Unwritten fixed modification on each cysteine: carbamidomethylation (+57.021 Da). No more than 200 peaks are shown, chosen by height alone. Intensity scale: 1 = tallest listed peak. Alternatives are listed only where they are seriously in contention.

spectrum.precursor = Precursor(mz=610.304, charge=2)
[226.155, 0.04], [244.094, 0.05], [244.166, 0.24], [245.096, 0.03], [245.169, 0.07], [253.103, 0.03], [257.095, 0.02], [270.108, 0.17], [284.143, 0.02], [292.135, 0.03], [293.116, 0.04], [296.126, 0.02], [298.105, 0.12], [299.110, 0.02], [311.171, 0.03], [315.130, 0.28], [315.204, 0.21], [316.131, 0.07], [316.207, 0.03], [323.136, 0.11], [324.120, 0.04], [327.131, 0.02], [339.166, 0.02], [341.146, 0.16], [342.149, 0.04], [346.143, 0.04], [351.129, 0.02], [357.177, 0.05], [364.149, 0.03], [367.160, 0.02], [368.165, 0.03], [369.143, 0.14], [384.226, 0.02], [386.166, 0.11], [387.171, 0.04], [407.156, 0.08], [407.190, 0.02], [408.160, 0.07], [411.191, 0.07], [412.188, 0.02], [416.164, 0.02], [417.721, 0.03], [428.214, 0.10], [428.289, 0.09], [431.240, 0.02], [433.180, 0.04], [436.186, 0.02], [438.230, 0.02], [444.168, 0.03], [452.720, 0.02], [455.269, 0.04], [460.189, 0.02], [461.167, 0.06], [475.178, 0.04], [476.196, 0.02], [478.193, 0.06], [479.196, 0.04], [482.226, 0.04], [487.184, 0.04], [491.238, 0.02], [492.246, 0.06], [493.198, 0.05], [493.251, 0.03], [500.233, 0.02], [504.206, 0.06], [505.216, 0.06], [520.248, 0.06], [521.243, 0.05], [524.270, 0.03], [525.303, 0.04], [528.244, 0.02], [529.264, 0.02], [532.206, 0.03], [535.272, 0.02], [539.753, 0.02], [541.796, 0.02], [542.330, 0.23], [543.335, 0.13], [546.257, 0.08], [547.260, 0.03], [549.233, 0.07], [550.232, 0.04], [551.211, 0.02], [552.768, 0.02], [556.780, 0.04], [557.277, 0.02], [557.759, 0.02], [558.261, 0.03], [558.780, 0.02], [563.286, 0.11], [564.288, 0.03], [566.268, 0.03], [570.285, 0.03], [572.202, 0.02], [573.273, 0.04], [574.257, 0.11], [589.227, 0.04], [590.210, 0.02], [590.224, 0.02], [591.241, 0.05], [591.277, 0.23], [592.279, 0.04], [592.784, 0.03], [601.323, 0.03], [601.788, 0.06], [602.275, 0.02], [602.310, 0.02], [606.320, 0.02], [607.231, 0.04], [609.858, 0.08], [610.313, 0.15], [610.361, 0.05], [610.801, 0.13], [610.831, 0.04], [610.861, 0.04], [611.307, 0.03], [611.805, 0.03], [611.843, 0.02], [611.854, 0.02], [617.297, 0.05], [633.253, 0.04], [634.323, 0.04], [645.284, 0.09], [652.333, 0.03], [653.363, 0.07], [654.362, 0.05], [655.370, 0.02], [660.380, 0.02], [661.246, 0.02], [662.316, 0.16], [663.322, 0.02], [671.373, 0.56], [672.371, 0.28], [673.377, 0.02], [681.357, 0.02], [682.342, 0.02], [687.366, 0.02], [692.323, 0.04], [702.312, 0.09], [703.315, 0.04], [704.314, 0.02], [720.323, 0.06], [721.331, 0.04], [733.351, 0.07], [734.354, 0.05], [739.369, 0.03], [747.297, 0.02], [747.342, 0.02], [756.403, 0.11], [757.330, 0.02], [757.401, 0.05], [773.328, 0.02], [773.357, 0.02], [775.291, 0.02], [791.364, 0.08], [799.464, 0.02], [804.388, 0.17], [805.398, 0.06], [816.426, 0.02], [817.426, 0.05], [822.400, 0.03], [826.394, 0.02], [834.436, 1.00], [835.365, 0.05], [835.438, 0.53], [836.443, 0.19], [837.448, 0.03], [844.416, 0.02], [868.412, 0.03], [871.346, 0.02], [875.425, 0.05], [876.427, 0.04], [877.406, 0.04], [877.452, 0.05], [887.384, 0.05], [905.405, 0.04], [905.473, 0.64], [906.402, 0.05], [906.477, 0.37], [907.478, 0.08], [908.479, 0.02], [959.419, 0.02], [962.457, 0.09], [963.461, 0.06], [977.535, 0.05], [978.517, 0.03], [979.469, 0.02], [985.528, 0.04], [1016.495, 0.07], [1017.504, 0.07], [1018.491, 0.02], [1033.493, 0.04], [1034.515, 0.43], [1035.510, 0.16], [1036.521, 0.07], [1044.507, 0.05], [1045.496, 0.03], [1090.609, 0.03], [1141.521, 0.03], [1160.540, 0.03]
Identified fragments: 244.166 [y2 +PK], 315.204 [y3 +A], 428.289 [y4 +L], 542.330 [y5 +N], 671.373 [y6 +E], 834.436 [y7 +Y], 417.721 [y7^2], 905.473 [y8 +A], 1034.515 [y9 +E], 315.130 [b3 +ANE], 386.166 [b4 +A], 549.233 [b5 +Y], 905.405 [b8 +ENL], 226.155 [y2-H2O], 525.303 [y5-NH3], 653.363 [y6-H2O], 816.426 [y7-H2O], 566.268 [y10-NH3^2], 298.105 [b3-NH3], 369.143 [b4-NH3], 532.206 [b5-NH3], 661.246 [b6-NH3], 775.291 [b7-NH3], 887.384 [b8-H2O], 959.419 [b9-NH3], 877.406 [a8], 601.788 [p-NH3^2], 244.094 [int(NE)], 293.116 [int(YE)], 339.166 [int(ENL-H2O)], 357.177 [int(ENL)], 364.149 [int(EAY)], 407.156 [int(YEN)], 428.214 [int(ENLA)], 478.193 [int(NEAY)], 245.169 [y2 13C], 299.110 [b3-NH3 13C], 316.131 [b3 13C], 316.207 [y3 13C], 387.171 [b4 13C], 543.335 [y5 13C], 550.232 [b5 13C], 654.362 [y6-H2O 13C], 655.370 [y6-H2O 13C2], 672.371 [y6 13C], 673.377 [y6 13C2], 835.438 [y7 13C], 836.443 [y7 13C2], 837.448 [y7 13C3], 906.402 [b8 13C], 906.477 [y8 13C], 907.478 [y8 13C2], 908.479 [y8 13C3], 1035.510 [y9 13C], 1036.521 [y9 13C2]
Candidate sequences:
#1 ANEAYENLAPK (firm)
Modified residues: none
Share of listed intensity explained: 53%
Bond coverage: 8 of 10
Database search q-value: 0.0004
Residues the ladder does not order: A1-N2, P10-K11

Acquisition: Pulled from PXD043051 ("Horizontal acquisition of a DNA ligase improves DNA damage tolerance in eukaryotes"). The sample is from Adineta vaga. Conditions of this sample: material: whole animal soluble protein extract. Enzyme used for proteolysis: trypsin. These spectra were measured on timsTOF Pro.